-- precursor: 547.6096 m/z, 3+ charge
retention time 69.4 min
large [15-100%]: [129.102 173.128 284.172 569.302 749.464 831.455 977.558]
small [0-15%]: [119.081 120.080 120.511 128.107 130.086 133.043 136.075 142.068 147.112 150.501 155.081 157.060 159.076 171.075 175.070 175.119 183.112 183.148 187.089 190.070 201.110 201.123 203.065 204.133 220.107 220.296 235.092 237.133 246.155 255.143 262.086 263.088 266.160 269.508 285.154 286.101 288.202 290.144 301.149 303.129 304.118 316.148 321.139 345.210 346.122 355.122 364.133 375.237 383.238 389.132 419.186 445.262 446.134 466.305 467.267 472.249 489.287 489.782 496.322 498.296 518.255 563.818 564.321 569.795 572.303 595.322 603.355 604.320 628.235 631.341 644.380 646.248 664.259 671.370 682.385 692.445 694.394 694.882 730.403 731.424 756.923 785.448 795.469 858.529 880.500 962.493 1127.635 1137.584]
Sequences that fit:
1. SLDSTC[Carbamidomethyl]PMGPVLVHK, probability 99%
Elemental formula: C70H117N19O22S2; Theoretical neutral mass: 1639.8062 Da; Precursor error: +0.5 ppm; Matched intensity: 55%; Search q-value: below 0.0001; Protein's organism: Bacillus atrophaeus; Residues whose order the peaks leave open: S1-L2, S4-T5, P10-V11
Matched peaks: {"y1": 147.112, "y2": 284.172, "y3": 383.238, "y4": 496.322, "y6": 692.445, "y7": 749.464, "y7(2+)": 375.237, "y8": 880.500, "y9": 977.558, "y9(2+)": 489.287, "y10": 1137.584, "y10(2+)": 569.302, "b2": 201.123, "b3": 316.148, "b6": 664.259, "y1-18": 129.102, "y1-17": 130.086, "y2-18": 266.160, "b2-18": 183.112, "b6-18": 646.248, "a2": 173.128, "GP internal": 155.081, "DS-28 internal": 175.070, "DS internal": 203.065, "VH internal": 237.133, "TC[Carbamidomethyl] internal": 262.086, "C[Carbamidomethyl]PM internal": 389.132, "PMGPVL internal": 595.322, "imm. C(cam)": 133.043}

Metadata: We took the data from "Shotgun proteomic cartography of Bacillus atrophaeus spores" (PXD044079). The biological material was derived from Bacillus atrophaeus ATCC 9372. The enzyme used for digestion was trypsin. The measurements were made on Q Exactive HF.